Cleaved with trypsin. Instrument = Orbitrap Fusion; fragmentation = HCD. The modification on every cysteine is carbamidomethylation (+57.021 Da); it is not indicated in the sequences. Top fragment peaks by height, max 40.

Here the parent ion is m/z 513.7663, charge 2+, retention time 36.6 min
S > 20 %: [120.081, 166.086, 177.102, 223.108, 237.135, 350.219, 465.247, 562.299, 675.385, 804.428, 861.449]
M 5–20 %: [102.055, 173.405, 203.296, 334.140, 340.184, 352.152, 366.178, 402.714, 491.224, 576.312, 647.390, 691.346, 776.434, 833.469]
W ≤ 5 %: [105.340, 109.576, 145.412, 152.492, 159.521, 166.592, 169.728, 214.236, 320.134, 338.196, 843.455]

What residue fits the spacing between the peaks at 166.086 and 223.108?
Observed 57.022, residue mass 57.021, matched to glycine (G).

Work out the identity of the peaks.
166.086 y1; 223.108 y2; 352.152 y3; 237.135 b2; 350.219 b3; 465.247 b4; 562.299 b5; 675.385 b6; 338.196 b6^2; 804.428 b7; 402.714 b7^2; 861.449 b8; 334.140 y3-H2O; 647.390 a6; 776.434 a7; 366.178 HID internal; 102.055 imm. E; 120.081 imm. F

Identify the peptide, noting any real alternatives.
{"VHIDPLEGF": 0.99}

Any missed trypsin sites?
No missed sites.

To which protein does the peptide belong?
Succinate--CoA ligase [ADP-forming] subunit beta (sucC, A0A0D8FTE7), residues 139 to 147.

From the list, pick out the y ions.
y1, y2 and y3.

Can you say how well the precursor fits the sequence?
The calculated m/z is 513.7664, so the error is -0.1 ppm.